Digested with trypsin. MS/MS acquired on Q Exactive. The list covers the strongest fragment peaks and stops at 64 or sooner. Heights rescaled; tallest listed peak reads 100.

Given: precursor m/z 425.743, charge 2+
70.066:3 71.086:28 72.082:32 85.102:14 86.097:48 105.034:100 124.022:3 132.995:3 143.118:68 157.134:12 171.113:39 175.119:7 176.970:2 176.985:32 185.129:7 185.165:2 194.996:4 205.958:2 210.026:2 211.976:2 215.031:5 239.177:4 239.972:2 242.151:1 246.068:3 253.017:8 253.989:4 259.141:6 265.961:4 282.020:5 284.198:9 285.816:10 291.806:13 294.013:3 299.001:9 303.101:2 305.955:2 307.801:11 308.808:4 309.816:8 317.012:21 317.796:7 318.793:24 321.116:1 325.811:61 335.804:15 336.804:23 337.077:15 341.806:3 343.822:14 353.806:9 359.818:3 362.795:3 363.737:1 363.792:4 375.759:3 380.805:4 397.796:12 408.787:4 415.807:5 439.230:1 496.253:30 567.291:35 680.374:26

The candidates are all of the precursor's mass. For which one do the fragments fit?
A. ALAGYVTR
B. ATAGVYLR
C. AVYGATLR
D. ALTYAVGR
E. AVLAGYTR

Option E. b and y ions that find a matching peak: 2 for A, 1 for B, 3 for C, 2 for D and 7 for E.

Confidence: 99%
Peak labels: {"y1": 175.12, "y3": 439.23, "y4": 496.25, "y5": 567.29, "y6": 680.37, "b2": 171.11, "b3": 284.20, "y2-17": 259.14, "a2": 143.12, "internal LAG": 242.15, "immonium V": 72.08, "immonium L/I": 86.10}